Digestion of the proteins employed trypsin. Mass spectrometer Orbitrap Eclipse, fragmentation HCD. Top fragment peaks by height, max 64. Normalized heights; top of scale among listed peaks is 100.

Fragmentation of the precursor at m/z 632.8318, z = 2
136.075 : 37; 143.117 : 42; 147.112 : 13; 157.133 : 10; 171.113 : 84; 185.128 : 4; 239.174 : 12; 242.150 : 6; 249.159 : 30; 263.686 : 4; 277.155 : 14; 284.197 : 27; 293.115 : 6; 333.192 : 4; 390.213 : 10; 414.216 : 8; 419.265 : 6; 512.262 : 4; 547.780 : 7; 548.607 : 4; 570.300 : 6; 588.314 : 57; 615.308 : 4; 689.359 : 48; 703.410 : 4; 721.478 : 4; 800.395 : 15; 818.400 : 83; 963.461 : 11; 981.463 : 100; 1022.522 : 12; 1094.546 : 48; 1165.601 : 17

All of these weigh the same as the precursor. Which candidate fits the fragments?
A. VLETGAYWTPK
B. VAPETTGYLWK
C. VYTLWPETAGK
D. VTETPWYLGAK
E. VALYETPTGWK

The answer is VALYETPTGWK, option E.

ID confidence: 99%
Interpreted peaks: y1+ (147.112); y2+ (333.192); y3+ (390.213); y5+ (588.314); y6+ (689.359); y7+ (818.400); y8+ (981.463); y9+ (1094.546); y9++ (547.780); y10+ (1165.601); b2+ (171.113); b3+ (284.197); y5-H2O+ (570.300); y7-H2O+ (800.395); y8-H2O+ (963.461); a2+ (143.117); int(AL-CO) (157.133); int(AL) (185.128); int(LY-CO) (249.159); int(LY) (277.155); int(YE) (293.115); immonium Y (136.075)